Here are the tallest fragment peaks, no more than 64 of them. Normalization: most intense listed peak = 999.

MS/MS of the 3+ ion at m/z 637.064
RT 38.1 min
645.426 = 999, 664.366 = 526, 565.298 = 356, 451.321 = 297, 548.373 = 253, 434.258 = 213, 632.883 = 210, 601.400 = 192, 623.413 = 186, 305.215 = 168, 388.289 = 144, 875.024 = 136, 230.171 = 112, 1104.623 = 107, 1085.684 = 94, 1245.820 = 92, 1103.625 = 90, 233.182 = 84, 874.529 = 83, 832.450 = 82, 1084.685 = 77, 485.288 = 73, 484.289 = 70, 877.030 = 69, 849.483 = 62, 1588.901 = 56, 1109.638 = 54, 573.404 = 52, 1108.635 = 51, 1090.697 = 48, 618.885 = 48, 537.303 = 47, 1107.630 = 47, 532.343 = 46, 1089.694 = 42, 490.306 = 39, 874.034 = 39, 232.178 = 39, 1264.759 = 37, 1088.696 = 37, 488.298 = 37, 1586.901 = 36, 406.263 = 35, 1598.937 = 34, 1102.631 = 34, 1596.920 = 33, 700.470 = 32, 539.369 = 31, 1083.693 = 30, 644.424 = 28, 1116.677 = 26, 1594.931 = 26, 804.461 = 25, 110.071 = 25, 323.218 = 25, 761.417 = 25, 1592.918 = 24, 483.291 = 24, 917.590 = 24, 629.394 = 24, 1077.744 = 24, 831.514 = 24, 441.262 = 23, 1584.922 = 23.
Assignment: (+304.21)-EMVPAK(+304.21)PPK(+304.21)
Reliability: 0.99
Modifications: a TMTpro tag on the N-terminus, a TMTpro tag on K6 and a TMTpro tag on K9; Monoisotopic mass: 1908.1688 Da; Bonds covered: 8 of 8; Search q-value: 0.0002; Residues the ladder does not order: none
Ions assigned:
m/z 451.321: y1 +K(+304.21)
m/z 548.373: y2 +P
m/z 645.426: y3 +P
m/z 323.218: y3++
m/z 539.369: y4++ +K(+304.21)
m/z 1245.820: y6 +PA
m/z 623.413: y6++
m/z 434.258: b1 +(+304.21)-E
m/z 565.298: b2 +M
m/z 664.366: b3 +V
m/z 761.417: b4 +P
m/z 832.450: b5 +A
m/z 1264.759: b6 +K(+304.21)
m/z 632.883: b6++
m/z 406.263: a1
m/z 537.303: a2
m/z 804.461: a5
m/z 601.400: internal-PAK(+304.21)
m/z 700.470: internal-VPAK(+304.21)
m/z 305.215: intact tag

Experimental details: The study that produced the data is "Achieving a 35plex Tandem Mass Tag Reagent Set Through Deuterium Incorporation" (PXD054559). The sample was sourced from Homo sapiens. Sample conditions: material: cells. The digesting enzyme was trypsin. The experiment used HCD for fragmentation.